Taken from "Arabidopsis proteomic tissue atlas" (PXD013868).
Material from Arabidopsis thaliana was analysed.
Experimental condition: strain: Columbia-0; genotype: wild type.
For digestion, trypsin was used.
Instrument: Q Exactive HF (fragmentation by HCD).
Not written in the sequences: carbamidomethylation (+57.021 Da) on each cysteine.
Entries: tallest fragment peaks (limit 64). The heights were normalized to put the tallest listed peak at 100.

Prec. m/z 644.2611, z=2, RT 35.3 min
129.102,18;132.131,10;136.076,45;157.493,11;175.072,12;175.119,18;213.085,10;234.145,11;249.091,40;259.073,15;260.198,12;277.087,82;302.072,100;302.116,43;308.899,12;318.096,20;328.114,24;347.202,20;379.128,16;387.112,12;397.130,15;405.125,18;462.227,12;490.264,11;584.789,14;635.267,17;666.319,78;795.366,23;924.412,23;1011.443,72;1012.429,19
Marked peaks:
175.119  y1
213.085  b2-CH4SO
249.091  a2
259.073  b2-H2O
277.087  b2
347.202  y3
462.227  y4
635.267  prec-H2O^2
666.319  y6
795.366  y7
924.412  y8
1011.443  y9
Suggested sequence: M[Oxidation]ESEEGFDATR
How sure: very high
Mods: oxidation on M1; Monoisotopic mass: 1286.5085 Da; Precursor mass error: -0.7 ppm; Matched intensity: 49%; Precursor neutral mass: 1286.508 Da; Order not fixed by the main ion series: M1-E2, G6-F7, A9-T10